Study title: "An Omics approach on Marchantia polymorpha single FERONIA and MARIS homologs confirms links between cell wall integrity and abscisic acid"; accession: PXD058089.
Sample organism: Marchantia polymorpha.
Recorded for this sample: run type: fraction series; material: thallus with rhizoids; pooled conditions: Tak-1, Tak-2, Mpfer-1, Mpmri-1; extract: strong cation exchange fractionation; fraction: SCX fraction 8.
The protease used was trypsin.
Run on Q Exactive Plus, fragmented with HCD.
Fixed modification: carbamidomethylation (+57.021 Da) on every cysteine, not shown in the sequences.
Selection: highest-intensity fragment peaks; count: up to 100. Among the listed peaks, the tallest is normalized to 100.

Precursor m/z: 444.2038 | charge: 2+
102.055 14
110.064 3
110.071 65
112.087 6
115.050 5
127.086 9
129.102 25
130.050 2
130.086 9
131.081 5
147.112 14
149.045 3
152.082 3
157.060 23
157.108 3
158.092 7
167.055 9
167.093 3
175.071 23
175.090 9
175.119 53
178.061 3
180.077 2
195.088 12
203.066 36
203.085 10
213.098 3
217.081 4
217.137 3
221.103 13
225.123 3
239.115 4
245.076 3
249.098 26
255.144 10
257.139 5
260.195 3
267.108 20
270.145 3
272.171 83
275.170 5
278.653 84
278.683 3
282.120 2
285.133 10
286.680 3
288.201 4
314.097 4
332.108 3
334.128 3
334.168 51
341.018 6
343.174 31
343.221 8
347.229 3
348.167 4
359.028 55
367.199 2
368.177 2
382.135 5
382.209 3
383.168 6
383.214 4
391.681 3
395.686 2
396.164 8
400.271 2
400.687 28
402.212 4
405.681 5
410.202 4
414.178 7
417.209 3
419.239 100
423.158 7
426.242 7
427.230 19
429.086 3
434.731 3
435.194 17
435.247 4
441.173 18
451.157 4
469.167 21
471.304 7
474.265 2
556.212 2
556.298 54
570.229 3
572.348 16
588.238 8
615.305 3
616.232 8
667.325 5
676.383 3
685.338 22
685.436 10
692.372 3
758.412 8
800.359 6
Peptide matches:
1) SDEHFPR (confidence 99%)
Calculated monoisotopic mass: 886.3933 Da
Mass error: -0.3 ppm
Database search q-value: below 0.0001
Species: Marchantia polymorpha
Residues whose order the peaks leave open: none
Fragment matches: immonium E at 102.06, immonium H at 110.07, immonium R-NH3 at 112.09, y1-H2O at 157.11, y1-NH3 at 158.09, a2 at 175.07, y1 at 175.12, b2 at 203.07, int(DE-CO) at 217.08, int(EH-CO) at 239.12, int(DE) at 245.08, int(EH-H2O) at 249.10, y2-NH3 at 255.14, int(HF-CO) at 257.14, int(EH) at 267.11, y2 at 272.17, y4++ at 278.65, int(HF) at 285.13, b3-H2O at 314.10, b3 at 332.11, y5-H2O++ at 334.17, y5++ at 343.17, int(DEH) at 382.14, y6-H2O++ at 391.68, int(EHF-H2O) at 396.16, y6++ at 400.69, y3-NH3 at 402.21, int(EHF) at 414.18, y3 at 419.24, parent-H2O++ at 435.19, a4 at 441.17, b4-H2O at 451.16, b4 at 469.17, y4 at 556.30, a5 at 588.24, b5 at 616.23, y5-H2O at 667.33, y5 at 685.34, y6 at 800.36